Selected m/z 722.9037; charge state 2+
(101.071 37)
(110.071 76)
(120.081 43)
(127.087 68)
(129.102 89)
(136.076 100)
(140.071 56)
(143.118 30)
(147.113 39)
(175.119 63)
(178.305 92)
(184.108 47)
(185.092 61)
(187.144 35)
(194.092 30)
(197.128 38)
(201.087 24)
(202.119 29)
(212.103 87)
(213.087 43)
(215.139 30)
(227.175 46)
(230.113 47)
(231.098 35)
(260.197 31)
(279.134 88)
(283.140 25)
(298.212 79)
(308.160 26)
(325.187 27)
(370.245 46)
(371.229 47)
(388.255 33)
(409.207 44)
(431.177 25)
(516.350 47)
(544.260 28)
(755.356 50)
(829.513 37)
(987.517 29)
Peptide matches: no confident match

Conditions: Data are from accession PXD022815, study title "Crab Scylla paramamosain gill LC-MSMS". Material from Scylla paramamosain was analysed. Proteins were cut into peptides with trypsin. Fragmentation by HCD; spectra measured on Orbitrap Fusion Lumos.